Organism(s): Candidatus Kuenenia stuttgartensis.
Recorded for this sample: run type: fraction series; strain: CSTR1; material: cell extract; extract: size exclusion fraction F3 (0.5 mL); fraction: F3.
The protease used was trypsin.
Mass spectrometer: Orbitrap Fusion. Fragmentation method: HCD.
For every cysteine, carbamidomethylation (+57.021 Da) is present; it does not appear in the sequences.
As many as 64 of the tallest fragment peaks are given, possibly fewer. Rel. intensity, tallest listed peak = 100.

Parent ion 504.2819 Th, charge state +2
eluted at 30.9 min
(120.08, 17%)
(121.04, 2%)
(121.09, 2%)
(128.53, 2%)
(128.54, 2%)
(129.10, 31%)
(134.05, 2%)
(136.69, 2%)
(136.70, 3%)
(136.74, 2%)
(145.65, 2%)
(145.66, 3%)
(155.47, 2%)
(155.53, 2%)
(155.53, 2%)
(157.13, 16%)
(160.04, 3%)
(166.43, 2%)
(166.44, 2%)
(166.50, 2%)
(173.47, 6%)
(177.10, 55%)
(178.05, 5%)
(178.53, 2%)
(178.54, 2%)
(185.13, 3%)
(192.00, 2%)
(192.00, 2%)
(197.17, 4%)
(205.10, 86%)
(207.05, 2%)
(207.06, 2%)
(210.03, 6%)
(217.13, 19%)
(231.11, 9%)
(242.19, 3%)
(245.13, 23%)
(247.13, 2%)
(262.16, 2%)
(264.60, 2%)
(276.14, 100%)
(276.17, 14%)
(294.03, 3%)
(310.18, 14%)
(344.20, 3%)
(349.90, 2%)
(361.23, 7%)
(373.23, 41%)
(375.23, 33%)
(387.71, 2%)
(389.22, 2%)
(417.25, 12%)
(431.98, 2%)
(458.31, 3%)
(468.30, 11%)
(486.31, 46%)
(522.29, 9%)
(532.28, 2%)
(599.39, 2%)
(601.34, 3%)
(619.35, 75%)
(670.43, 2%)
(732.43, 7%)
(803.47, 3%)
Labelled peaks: 120.08 immonium F; 134.05 y1; 157.13 internal AI-CO; 177.10 a2; 185.13 internal AI; 205.10 b2; 217.13 internal PF-CO; 242.19 internal KL; 245.13 internal PF; 247.13 y2; 276.14 b3; 276.17 internal FK; 310.18 y5++; 361.23 a4; 373.23 internal PFK; 375.23 y3; 389.22 b4; 486.31 internal IPFK; 522.29 y4; 601.34 y5-H2O; 619.35 y5; 732.43 y6; 803.47 y7
Proposed peptide: GFAIPFKLD
Probability correct: 0.99
Modified residues: none | Chemical formula: C50H74N10O12 | Calculated mass: 1006.5488 Da | Error: +0.5 ppm | Intensity explained: 79% | Measured neutral mass: 1006.549 Da | Specificity: one end was not made by the enzyme | Stretches of unproven order: G1-F2